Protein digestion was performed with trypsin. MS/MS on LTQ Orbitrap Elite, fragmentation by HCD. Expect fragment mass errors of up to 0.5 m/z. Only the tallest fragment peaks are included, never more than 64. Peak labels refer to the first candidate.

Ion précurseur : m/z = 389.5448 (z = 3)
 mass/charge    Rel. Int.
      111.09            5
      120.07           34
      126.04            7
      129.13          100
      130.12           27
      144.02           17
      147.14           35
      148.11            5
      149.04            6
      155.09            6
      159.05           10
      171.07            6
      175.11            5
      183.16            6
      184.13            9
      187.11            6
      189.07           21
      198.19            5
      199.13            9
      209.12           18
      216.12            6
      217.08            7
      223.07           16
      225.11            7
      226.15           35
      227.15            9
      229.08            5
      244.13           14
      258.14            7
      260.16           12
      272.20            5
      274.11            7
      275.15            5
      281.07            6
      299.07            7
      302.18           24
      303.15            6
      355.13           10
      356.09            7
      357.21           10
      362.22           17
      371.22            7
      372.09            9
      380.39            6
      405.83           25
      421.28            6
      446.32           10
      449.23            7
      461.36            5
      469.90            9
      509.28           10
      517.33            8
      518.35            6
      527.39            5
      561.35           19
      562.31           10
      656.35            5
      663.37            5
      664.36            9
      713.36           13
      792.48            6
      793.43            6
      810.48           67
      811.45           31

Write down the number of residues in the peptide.
Number of residues: 10.

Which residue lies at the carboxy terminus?
Residue: lysine (K).

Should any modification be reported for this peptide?
Modifications to report: none.

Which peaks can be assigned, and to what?
147.14 y1; 362.22 y3; 509.28 y4; 656.35 y5; 713.36 y6; 810.48 y7; 405.83 y7++; 469.90 y8++; 527.39 y9++; 229.08 b2; 129.13 y1-H2O; 258.14 y2-NH3; 793.43 y7-NH3; 357.21 b3 or y6++; 120.07 imm(F); 811.45 y7 M+1

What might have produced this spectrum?
IDKPGFFSQK
Assignment confidence: 0.99

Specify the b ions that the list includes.
b2.

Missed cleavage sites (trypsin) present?
Missed sites: 0.